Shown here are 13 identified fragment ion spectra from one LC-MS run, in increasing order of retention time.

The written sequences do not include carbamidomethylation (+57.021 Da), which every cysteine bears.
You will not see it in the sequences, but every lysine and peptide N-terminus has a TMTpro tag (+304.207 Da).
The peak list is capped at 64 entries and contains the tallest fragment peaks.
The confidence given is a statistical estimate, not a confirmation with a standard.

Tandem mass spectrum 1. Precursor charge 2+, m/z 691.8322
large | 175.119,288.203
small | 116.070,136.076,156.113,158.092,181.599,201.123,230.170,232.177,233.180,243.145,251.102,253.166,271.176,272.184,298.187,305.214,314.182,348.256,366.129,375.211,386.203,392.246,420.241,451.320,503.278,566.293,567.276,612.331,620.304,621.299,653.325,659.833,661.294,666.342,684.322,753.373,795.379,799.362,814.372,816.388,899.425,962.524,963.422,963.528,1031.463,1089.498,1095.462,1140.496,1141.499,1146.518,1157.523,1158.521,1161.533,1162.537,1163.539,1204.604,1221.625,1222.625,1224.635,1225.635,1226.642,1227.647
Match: DM[+15.9949]YSYDIR
Confidence: 0.99
Modified residues: oxidation on M2 | Share of listed intensity explained: 62% | Bonds covered: 6 of 7 | Residues the ladder does not order: Y5-D6
Fragment annotation: {"175.119": "y1 +R", "288.203": "y2 +I", "566.293": "y4 +YD", "653.325": "y5 +S", "816.388": "y6 +Y", "963.422": "y7 +M[+15.9949]", "420.241": "b1 +D", "567.276": "b2 +M[+15.9949]", "1095.462": "b6", "158.092": "y1-17", "271.176": "y2-17", "386.203": "y3-17", "899.425": "y7-64", "503.278": "b2-64", "666.342": "b3-64", "753.373": "b4-64", "799.362": "b4-18", "1031.463": "b6-64", "392.246": "a1", "659.833": "precursor-64^2", "251.102": "int. YS", "366.129": "int. SYD", "136.076": "immonium Y", "305.214": "whole tag"}

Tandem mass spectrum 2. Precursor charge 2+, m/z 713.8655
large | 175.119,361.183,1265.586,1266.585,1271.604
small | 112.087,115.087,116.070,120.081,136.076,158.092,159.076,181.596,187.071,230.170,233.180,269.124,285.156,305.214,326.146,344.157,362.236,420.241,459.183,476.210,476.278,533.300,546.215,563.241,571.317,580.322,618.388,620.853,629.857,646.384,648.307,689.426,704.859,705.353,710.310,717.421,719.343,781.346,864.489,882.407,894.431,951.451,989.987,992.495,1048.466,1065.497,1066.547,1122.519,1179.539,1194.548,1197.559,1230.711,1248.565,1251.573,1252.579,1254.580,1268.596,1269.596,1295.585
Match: GNGIAFSDGER
Confidence: 0.99
Modified residues: only the fixed ones | Share of listed intensity explained: 53% | Bonds covered: 9 of 10 | Residues the ladder does not order: G9-E10
Fragment annotation: {"175.119": "y1 +R", "361.183": "y3 +GE", "476.210": "y4 +D", "563.241": "y5 +S", "710.310": "y6 +F", "781.346": "y7 +A", "894.431": "y8 +I", "951.451": "y9 +G", "1065.497": "y10 +N", "362.236": "b1 +G", "476.278": "b2 +N", "533.300": "b3 +G", "646.384": "b4 +I", "717.421": "b5 +A", "864.489": "b6 +F", "1066.547": "b8 +SD", "158.092": "y1-17", "344.157": "y3-17", "459.183": "y4-17", "546.215": "y5-17", "1048.466": "y10-17", "618.388": "a4", "689.426": "a5", "704.859": "precursor-18^2", "705.353": "precursor-17^2", "159.076": "int. GE-28", "187.071": "int. GE", "285.156": "int. NGI", "112.087": "immonium R-17", "120.081": "immonium F", "305.214": "whole tag"}

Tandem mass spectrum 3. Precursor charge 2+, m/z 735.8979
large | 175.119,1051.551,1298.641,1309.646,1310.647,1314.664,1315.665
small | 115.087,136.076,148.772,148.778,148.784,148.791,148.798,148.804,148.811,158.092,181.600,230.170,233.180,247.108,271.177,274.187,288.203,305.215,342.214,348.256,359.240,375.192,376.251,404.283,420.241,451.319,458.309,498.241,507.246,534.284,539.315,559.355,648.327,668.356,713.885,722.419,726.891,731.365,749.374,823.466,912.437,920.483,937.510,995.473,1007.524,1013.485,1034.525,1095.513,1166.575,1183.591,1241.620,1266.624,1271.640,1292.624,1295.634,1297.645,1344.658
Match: DNNTYTVALR
Confidence: 0.99
Modified residues: only the fixed ones | Share of listed intensity explained: 42% | Bonds covered: 9 of 9 | Residues the ladder does not order: none
Fragment annotation: {"175.119": "y1 +R", "288.203": "y2 +L", "359.240": "y3 +A", "458.309": "y4 +V", "559.355": "y5 +T", "722.419": "y6 +Y", "823.466": "y7 +T", "937.510": "y8 +N", "1051.551": "y9 +N", "420.241": "b1 +D", "534.284": "b2 +N", "648.327": "b3 +N", "749.374": "b4 +T", "912.437": "b5 +Y", "1013.485": "b6 +T", "1183.591": "b8 +VA", "158.092": "y1-17", "271.177": "y2-17", "342.214": "y3-17", "920.483": "y8-17", "1034.525": "y9-17", "731.365": "b4-18", "995.473": "b6-18", "1166.575": "b8-17", "726.891": "precursor-18^2", "136.076": "immonium Y", "305.215": "whole tag"}

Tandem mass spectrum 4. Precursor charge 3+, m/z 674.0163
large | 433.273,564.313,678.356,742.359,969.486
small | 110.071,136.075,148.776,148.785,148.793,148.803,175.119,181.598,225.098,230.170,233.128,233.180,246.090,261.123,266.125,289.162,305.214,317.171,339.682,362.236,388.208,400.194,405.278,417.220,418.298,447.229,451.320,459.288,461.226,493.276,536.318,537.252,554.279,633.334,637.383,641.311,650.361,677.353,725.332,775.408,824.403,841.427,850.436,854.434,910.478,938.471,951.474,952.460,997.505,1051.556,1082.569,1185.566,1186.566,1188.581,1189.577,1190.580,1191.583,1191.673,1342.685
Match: QMNPYIQVTSHQNR
Confidence: 0.99
Modified residues: only the fixed ones | Share of listed intensity explained: 72% | Bonds covered: 13 of 13 | Residues the ladder does not order: none
Fragment annotation: {"175.119": "y1 +R", "289.162": "y2 +N", "417.220": "y3 +Q", "554.279": "y4 +H", "641.311": "y5 +S", "742.359": "y6 +T", "841.427": "y7 +V", "969.486": "y8 +Q", "1082.569": "y9 +I", "1342.685": "y11 +PY", "433.273": "b1 +Q", "564.313": "b2 +M", "678.356": "b3 +N", "775.408": "b4 +P", "938.471": "b5 +Y", "1051.556": "b6 +I", "400.194": "y3-17", "537.252": "y4-17", "725.332": "y6-17", "824.403": "y7-17", "951.474": "y8-18", "952.460": "y8-17", "405.278": "a1", "536.318": "a2", "650.361": "a3", "910.478": "a5", "225.098": "int. SH", "233.128": "int. PY-28", "246.090": "int. MN", "261.123": "int. PY", "266.125": "int. HQ", "110.071": "immonium H", "136.075": "immonium Y", "305.214": "whole tag"}

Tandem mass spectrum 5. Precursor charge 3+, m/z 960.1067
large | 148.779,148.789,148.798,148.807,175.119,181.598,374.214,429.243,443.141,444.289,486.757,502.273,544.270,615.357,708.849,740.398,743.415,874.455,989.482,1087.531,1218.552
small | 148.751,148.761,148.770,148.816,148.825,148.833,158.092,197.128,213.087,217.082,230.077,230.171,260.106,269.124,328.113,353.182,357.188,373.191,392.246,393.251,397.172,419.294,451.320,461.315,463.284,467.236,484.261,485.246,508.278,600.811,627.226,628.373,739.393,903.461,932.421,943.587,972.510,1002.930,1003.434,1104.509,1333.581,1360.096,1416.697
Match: RPSPDDDLTDEDNDDMQLQAQR
Confidence: 0.99
Modified residues: only the fixed ones | Share of listed intensity explained: 62% | Bonds covered: 16 of 21 | Residues the ladder does not order: P2-D5, T9-D10, A20-Q21
Fragment annotation: {"175.119": "y1 +R", "374.214": "y3 +AQ", "502.273": "y4 +Q", "615.357": "y5 +L", "743.415": "y6 +Q", "874.455": "y7 +M", "989.482": "y8 +D", "1104.509": "y9 +D", "1218.552": "y10 +N", "1333.581": "y11 +D", "461.315": "b1 +R", "429.243": "b5^2", "972.510": "b6 +D", "486.757": "b6^2", "1087.531": "b7 +D", "544.270": "b7^2", "600.811": "b8^2 +L", "1416.697": "b10 +TD", "708.849": "b10^2", "1002.930": "b15^2", "158.092": "y1-17", "357.188": "y3-17", "484.261": "y4-18", "485.246": "y4-17", "628.373": "b3-17", "213.087": "int. PD", "217.082": "int. TD", "230.077": "int. DN", "260.106": "int. MQ", "328.113": "int. PDD", "373.191": "int. MQL", "397.172": "int. PSPD", "443.141": "int. PDDD", "627.226": "int. PSPDDD", "1003.434": "b15^2+i"}

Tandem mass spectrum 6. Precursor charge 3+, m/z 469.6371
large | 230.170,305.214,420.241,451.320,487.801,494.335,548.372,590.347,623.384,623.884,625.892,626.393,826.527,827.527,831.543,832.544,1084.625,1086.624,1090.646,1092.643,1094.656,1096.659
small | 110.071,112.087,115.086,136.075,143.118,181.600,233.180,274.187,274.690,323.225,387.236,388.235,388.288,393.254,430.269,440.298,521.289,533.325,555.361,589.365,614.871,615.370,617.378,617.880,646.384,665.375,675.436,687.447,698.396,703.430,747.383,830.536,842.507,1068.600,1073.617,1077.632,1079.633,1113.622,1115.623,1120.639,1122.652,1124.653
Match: DLGLRPK
Confidence: 0.99
Modified residues: only the fixed ones | Share of listed intensity explained: 31% | Bonds covered: 6 of 6 | Residues the ladder does not order: none
Fragment annotation: {"451.320": "y1 +K", "548.372": "y2 +P", "274.690": "y2^2", "494.335": "y6^2", "420.241": "b1 +D", "533.325": "b2 +L", "590.347": "b3 +G", "703.430": "b4 +L", "430.269": "b5^2 +R", "687.447": "y3-17", "842.507": "b5-17", "675.436": "a4", "440.298": "int. LGLR", "112.087": "immonium R-17", "305.214": "whole tag"}

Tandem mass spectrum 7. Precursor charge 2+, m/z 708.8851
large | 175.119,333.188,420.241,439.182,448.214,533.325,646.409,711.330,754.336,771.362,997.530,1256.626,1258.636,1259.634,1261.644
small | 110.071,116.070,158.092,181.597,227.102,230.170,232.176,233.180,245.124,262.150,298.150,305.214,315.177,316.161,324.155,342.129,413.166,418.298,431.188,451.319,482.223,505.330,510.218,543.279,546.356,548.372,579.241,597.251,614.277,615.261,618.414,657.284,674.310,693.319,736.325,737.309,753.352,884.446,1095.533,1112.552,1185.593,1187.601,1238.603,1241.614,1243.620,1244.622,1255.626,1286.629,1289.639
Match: DLLPPEDASR
Confidence: 0.99
Modified residues: only the fixed ones | Share of listed intensity explained: 65% | Bonds covered: 8 of 9 | Residues the ladder does not order: P5-E6
Fragment annotation: {"175.119": "y1 +R", "262.150": "y2 +S", "333.188": "y3 +A", "448.214": "y4 +D", "674.310": "y6 +PE", "771.362": "y7 +P", "884.446": "y8 +L", "997.530": "y9 +L", "420.241": "b1 +D", "533.325": "b2 +L", "646.409": "b3 +L", "158.092": "y1-17", "245.124": "y2-17", "315.177": "y3-18", "316.161": "y3-17", "431.188": "y4-17", "657.284": "y6-17", "753.352": "y7-18", "754.336": "y7-17", "505.330": "a2", "618.414": "a3", "227.102": "int. PE", "324.155": "int. PPE", "342.129": "int. PED", "413.166": "int. PEDA", "439.182": "int. PPED", "510.218": "int. PPEDA", "597.251": "int. PPEDAS", "305.214": "whole tag"}

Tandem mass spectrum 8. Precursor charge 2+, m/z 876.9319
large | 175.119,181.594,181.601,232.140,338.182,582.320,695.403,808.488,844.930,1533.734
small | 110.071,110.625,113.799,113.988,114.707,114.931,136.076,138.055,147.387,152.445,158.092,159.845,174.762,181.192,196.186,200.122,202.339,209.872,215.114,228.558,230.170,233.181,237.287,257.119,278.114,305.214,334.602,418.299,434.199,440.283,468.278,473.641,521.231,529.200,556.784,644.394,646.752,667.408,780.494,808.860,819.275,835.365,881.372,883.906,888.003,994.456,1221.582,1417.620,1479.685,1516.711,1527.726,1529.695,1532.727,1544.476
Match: YNIIYNM[+15.9949]SSDGR
Confidence: 0.99
Modified residues: oxidation on M7 | Share of listed intensity explained: 48% | Bonds covered: 8 of 11 | Residues the ladder does not order: Y5-M7, S9-D10
Fragment annotation: {"175.119": "y1 +R", "232.140": "y2 +G", "434.199": "y4 +SD", "521.231": "y5 +S", "468.278": "b1 +Y", "582.320": "b2 +N", "695.403": "b3 +I", "808.488": "b4 +I", "158.092": "y1-17", "215.114": "y2-17", "881.372": "y8-64", "994.456": "y9-64", "1221.582": "y11-64", "440.283": "a1", "667.408": "a3", "780.494": "a4", "844.930": "precursor-64^2", "136.076": "immonium Y", "305.214": "whole tag"}

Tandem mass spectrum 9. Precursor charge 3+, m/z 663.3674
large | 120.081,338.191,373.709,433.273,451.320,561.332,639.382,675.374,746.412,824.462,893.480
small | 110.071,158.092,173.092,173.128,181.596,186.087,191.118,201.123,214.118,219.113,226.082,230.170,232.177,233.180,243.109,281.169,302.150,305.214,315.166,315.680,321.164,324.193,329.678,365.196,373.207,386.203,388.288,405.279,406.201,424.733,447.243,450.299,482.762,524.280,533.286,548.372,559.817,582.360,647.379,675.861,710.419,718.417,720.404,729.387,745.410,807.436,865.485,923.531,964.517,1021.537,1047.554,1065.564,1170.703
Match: QQNAFATVNAGMK
Confidence: 0.99
Modified residues: only the fixed ones | Share of listed intensity explained: 68% | Bonds covered: 12 of 12 | Residues the ladder does not order: none
Fragment annotation: {"451.320": "y1 +K", "582.360": "y2 +M", "639.382": "y3 +G", "710.419": "y4 +A", "824.462": "y5 +N", "923.531": "y6 +V", "433.273": "b1 +Q", "561.332": "b2 +Q", "675.374": "b3 +N", "746.412": "b4 +A", "893.480": "b5 +F", "964.517": "b6 +A", "1065.564": "b7 +T", "807.436": "y5-17", "729.387": "b4-17", "1047.554": "b7-18", "405.279": "a1", "647.379": "a3", "718.417": "a4", "865.485": "a5", "158.092": "int. NA-28", "173.092": "int. AT", "173.128": "int. TV-28", "186.087": "int. NA", "191.118": "int. AF-28", "201.123": "int. TV", "214.118": "int. VN", "219.113": "int. AF", "243.109": "int. QN", "315.166": "int. TVN", "386.203": "int. ATVN", "120.081": "immonium F", "305.214": "whole tag"}

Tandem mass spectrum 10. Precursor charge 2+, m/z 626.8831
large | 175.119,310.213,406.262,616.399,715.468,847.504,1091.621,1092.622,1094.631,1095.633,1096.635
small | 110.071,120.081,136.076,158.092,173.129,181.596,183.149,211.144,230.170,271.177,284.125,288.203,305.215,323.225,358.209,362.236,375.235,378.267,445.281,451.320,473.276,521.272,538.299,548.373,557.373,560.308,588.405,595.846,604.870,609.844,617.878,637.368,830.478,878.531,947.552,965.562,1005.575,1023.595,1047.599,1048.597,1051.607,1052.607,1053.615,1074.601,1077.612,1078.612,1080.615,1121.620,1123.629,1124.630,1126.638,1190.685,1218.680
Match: TPLVYSLR
Confidence: 0.99
Modified residues: only the fixed ones | Share of listed intensity explained: 38% | Bonds covered: 6 of 7 | Residues the ladder does not order: P2-L3
Fragment annotation: {"175.119": "y1 +R", "288.203": "y2 +L", "375.235": "y3 +S", "538.299": "y4 +Y", "637.368": "y5 +V", "847.504": "y7 +PL", "406.262": "b1 +T", "616.399": "b3 +PL", "715.468": "b4 +V", "878.531": "b5 +Y", "965.562": "b6 +S", "158.092": "y1-17", "271.177": "y2-17", "358.209": "y3-17", "521.272": "y4-17", "830.478": "y7-17", "947.552": "b6-18", "378.267": "a1", "588.405": "a3", "617.878": "precursor-18^2", "310.213": "int. PLV", "473.276": "int. PLVY", "560.308": "int. PLVYS", "136.076": "immonium Y", "305.215": "whole tag"}

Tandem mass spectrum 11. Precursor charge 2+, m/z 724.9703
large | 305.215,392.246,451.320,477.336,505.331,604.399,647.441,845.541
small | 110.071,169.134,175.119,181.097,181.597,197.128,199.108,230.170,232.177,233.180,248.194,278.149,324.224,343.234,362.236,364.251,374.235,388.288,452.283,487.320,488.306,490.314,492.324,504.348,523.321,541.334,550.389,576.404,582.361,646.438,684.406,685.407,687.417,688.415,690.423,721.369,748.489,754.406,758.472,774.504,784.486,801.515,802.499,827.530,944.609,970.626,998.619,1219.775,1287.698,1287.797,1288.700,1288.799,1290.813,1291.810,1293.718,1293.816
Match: SIVPTPVK
Confidence: 0.99
Modified residues: only the fixed ones | Share of listed intensity explained: 75% | Bonds covered: 7 of 7 | Residues the ladder does not order: none
Fragment annotation: {"451.320": "y1 +K", "550.389": "y2 +V", "647.441": "y3 +P", "748.489": "y4 +T", "845.541": "y5 +P", "944.609": "y6 +V", "392.246": "b1 +S", "505.331": "b2 +I", "604.399": "b3 +V", "802.499": "b5 +PT", "998.619": "b7 +PV", "827.530": "y5-18", "487.320": "b2-18", "784.486": "b5-18", "364.251": "a1", "477.336": "a2", "576.404": "a3", "774.504": "a5", "970.626": "a7", "169.134": "int. VP-28", "181.097": "int. PT-18", "197.128": "int. VP", "199.108": "int. PT", "305.215": "whole tag"}

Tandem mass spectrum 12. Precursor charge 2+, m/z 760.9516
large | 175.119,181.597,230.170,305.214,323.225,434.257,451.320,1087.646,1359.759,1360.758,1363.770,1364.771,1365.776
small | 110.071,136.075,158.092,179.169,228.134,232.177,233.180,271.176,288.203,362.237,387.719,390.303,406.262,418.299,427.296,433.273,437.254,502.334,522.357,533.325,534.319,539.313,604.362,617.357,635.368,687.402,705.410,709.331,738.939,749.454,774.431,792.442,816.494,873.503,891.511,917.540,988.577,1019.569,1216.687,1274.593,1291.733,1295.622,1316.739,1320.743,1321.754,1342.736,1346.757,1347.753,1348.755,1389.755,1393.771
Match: EVATSVQLTLR
Confidence: 0.99
Modified residues: only the fixed ones | Share of listed intensity explained: 29% | Bonds covered: 9 of 10 | Residues the ladder does not order: L8-T9
Fragment annotation: {"175.119": "y1 +R", "288.203": "y2 +L", "502.334": "y4 +LT", "816.494": "y7 +SVQ", "917.540": "y8 +T", "988.577": "y9 +A", "1087.646": "y10 +V", "434.257": "b1 +E", "533.325": "b2 +V", "604.362": "b3 +A", "705.410": "b4 +T", "792.442": "b5 +S", "891.511": "b6 +V", "1019.569": "b7 +Q", "158.092": "y1-17", "271.176": "y2-17", "687.402": "b4-18", "774.431": "b5-18", "873.503": "b6-18", "406.262": "a1", "305.214": "whole tag"}

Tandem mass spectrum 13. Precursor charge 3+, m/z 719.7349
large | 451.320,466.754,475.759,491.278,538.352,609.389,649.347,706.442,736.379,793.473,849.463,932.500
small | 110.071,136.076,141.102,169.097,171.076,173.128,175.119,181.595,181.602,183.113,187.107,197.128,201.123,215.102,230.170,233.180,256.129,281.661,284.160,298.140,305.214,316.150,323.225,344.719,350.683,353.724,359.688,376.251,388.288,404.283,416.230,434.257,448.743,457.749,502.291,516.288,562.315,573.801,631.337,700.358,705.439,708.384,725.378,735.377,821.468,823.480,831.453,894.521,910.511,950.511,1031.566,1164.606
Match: ADASSLTVDVTSPASK
Confidence: 0.99
Modified residues: only the fixed ones | Share of listed intensity explained: 70% | Bonds covered: 14 of 15 | Residues the ladder does not order: V8-D9
Fragment annotation: {"451.320": "y1 +K", "538.352": "y2 +S", "609.389": "y3 +A", "706.442": "y4 +P", "353.724": "y4^2", "793.473": "y5 +S", "894.521": "y6 +T", "376.251": "b1 +A", "491.278": "b2 +D", "562.315": "b3 +A", "649.347": "b4 +S", "736.379": "b5 +S", "849.463": "b6 +L", "950.511": "b7 +T", "1164.606": "b9 +VD", "344.719": "y4-18^2", "631.337": "b4-18", "831.453": "b6-18", "932.500": "b7-18", "1031.566": "b8-18", "708.384": "a5", "821.468": "a6", "141.102": "int. PA-28", "169.097": "int. PA", "173.128": "int. SL-28", "183.113": "int. SL-18", "187.107": "int. VD-28", "201.123": "int. SL", "215.102": "int. VD", "256.129": "int. SPA", "298.140": "int. TVD-18", "316.150": "int. TVD", "305.214": "whole tag"}

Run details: organism=Mus musculus. Recorded for this sample: material: liver; mixed channels: liver from 8 mouse strains (129S1/SvImJ, A/J, C57BL/6J, CAST/EiJ, NOD/ShiLtJ, NZO/HlLtJ, PWK/PhJ, WSB/EiJ). The digesting enzyme was trypsin. MS instrument: Orbitrap Eclipse | fragmentation: HCD.